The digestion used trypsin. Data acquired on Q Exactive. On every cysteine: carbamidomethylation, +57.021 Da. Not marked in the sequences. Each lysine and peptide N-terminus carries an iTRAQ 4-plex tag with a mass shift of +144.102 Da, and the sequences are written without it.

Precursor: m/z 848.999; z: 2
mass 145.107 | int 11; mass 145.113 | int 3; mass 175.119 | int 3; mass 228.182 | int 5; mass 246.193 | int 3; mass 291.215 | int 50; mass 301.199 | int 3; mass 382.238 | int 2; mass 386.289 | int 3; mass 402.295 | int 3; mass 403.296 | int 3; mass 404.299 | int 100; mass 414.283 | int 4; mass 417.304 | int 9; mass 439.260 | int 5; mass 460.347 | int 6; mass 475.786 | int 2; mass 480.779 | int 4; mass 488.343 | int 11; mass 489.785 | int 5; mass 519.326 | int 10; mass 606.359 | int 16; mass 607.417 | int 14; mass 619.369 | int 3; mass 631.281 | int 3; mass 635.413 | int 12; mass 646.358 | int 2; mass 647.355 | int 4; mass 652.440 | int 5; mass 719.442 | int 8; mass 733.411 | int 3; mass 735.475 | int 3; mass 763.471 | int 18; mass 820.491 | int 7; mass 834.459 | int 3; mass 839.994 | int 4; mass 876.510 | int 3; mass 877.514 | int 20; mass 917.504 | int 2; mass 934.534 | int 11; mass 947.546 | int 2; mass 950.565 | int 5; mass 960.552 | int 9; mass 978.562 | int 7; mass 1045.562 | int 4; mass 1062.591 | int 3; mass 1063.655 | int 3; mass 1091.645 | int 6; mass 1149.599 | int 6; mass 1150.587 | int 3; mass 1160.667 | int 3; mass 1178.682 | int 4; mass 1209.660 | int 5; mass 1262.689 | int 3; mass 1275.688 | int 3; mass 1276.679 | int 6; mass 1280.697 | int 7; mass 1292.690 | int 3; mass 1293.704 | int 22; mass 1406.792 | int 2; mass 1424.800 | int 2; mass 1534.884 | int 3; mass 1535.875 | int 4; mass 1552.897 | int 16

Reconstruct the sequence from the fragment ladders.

Neutral precursor mass: 1695.983 Da, from m/z 848.999 at charge 2+.

Start at 19.018 (water plus a proton) and follow the y series from the C-terminus:
y1 291.215: +272.197 = K(+144.10)
y2 404.299: +113.084 = L/I
y3 519.326: +115.027 = D
y4 606.359: +87.033 = S
y5 719.442: +113.083 = L/I
y6 820.491: +101.049 = T
y7 934.534: +114.043 = N
y8 1062.591: +128.057 = Q
y9 1209.660: +147.069 = F
y10 1280.697: +71.037 = A
The last y ion falls 416.29 short of MH+, which corresponds to K(+144.10) with the terminal +144.10

b ladder from the N-terminus, baseline proton = 1.007:
b1 417.304: +416.297 = K(+144.10) with the terminal +144.10
b2 488.343: +71.039 = A
b3 635.413: +147.070 = F
b4 763.471: +128.058 = Q
b5 877.514: +114.043 = N
b6 978.562: +101.048 = T
b7 1091.645: +113.083 = L/I
b8 1178.682: +87.037 = S
b9 1293.704: +115.022 = D
b10 1406.792: +113.088 = L/I
From the last b ion to the whole peptide (MH+, less water): 272.19 = K(+144.10)

The assignment is KAFQNTLSDLK, and calculation gives its mass as 1695.988 Da. Telling L from I takes more than these masses.

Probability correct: 99%
Fragment annotation: 291.215 is y1; 386.289 is y2-H2O; 404.299 is y2; 417.304 is b1; 439.260 is b5++; 460.347 is a2; 480.779 is b6-H2O++; 488.343 is b2; 489.785 is b6++; 519.326 is y3; 606.359 is y4; 607.417 is a3; 635.413 is b3; 647.355 is b9++; 719.442 is y5; 735.475 is a4; 763.471 is b4; 820.491 is y6; 839.994 is precursor-H2O++; 877.514 is b5; 917.504 is y7-NH3; 934.534 is y7; 950.565 is a6; 960.552 is b6-H2O; 978.562 is b6; 1045.562 is y8-NH3; 1062.591 is y8; 1063.655 is a7; 1091.645 is b7; 1160.667 is b8-H2O; 1178.682 is b8; 1209.660 is y9; 1262.689 is y10-H2O; 1275.688 is b9-H2O; 1276.679 is b9-NH3; 1280.697 is y10; 1293.704 is b9; 1406.792 is b10